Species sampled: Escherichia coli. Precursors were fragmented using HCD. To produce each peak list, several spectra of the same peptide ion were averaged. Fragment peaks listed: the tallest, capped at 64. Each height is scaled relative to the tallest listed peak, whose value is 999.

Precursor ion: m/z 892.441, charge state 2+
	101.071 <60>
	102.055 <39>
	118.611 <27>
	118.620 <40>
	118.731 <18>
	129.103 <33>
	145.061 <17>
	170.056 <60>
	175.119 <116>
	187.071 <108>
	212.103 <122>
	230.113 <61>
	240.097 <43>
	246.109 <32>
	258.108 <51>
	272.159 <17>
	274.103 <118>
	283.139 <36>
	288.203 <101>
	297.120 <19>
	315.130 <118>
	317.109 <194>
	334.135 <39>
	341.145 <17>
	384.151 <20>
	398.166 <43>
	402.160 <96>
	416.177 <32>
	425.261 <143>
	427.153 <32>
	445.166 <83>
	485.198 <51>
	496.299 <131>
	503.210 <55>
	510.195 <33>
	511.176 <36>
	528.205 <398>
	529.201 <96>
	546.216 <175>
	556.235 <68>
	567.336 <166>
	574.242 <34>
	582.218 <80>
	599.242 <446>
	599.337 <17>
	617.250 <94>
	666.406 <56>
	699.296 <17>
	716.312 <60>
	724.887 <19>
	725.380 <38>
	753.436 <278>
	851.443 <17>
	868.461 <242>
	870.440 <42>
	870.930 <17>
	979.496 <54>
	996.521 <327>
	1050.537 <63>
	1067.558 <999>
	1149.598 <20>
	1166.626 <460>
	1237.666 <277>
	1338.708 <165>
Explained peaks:
175.119 → y1
288.203 → y2
425.261 → y3
496.299 → y4
567.336 → y5
666.406 → y6
753.436 → y7
868.461 → y8
996.521 → y9
1067.558 → y10
1166.626 → y11
1237.666 → y12
145.061 → b2
274.103 → b3
416.177 → b4
851.443 → y8-NH3
979.496 → y9-NH3
1050.537 → y10-NH3
1149.598 → y11-NH3
398.166 → b4-H2O
246.109 → a3
187.071 → int. GE
315.130 → int. AQD
402.160 → int. AQDS
101.071 → immonium Q
102.055 → immonium E
Likeliest peptide: SGEQ(+14.02)MAVAQDSVAAHLR (99%)
Calculated monoisotopic mass: 1782.8683 Da
Share of listed intensity explained: 59%
Cleavages seen: 15 of 16